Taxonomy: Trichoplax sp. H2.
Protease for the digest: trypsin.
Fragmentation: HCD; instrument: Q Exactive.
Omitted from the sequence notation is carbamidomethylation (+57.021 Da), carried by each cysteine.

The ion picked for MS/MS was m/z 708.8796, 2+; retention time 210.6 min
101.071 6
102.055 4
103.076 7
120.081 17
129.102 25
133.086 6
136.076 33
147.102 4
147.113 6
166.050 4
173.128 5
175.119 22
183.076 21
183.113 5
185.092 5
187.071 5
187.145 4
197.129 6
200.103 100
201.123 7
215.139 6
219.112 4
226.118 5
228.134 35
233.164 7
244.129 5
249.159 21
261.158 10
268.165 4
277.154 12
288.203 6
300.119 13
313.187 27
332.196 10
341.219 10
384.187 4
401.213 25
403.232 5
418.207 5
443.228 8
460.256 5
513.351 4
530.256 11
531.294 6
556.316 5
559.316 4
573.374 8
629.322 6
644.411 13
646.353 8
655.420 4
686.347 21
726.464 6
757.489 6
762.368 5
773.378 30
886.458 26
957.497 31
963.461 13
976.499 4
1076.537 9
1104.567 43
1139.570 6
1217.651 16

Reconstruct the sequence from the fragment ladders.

Precursor m/z = 708.8796, charge = 2+, neutral mass = 1415.745 Da.

For the y series, read from the C-terminus and start from water plus a proton (19.018):
y1 175.119: +156.101 = R
y3 401.213: +226.094 = maybe E + P; order not shown
y4 530.256: +129.043 = E
y5 629.322: +99.066 = V
y6 686.347: +57.025 = G
y7 773.378: +87.031 = S
y8 886.458: +113.080 = L/I
y9 957.497: +71.039 = A
y10 1104.567: +147.070 = F
y11 1217.651: +113.084 = L/I
Between the last y ion and the whole peptide (MH+): 199.10 = maybe A + Q; order not shown

Series: b; read from: N-terminus; start: a proton (1.007):
b2 200.103: +199.096 = maybe A + Q; order not shown
b3 313.187: +113.084 = L/I
b4 460.256: +147.069 = F
b5 531.294: +71.038 = A

These steps get as far as <199.096>LFALSGVE<226.094>R, leaving the gaps open. Each L may be isoleucine.

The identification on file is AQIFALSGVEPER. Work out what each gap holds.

Gap 199.096 -> AQ (199.096)
Gap 226.094 -> PE (226.095)
The whole peptide comes to 1415.741 Da, against 1415.745 measured.

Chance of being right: 99%
Interpreted peaks: {"y1+": 175.12, "y3+": 401.21, "y4+": 530.26, "y5+": 629.32, "y6+": 686.35, "y7+": 773.38, "y8+": 886.46, "y9+": 957.50, "y10+": 1104.57, "y11+": 1217.65, "b2+": 200.10, "b3+": 313.19, "b4+": 460.26, "b5+": 531.29, "y3-NH3+": 384.19, "b2-NH3+": 183.08, "b4-NH3+": 443.23, "int LS-CO": 173.13, "int LS-H2O": 183.11, "int LS": 201.12, "int FA": 219.11, "int SGV-H2O": 226.12, "int IF-CO": 233.16, "int SGV": 244.13, "int IF": 261.16, "int IFA": 332.20, "Q immonium": 101.07, "E immonium": 102.06, "F immonium": 120.08}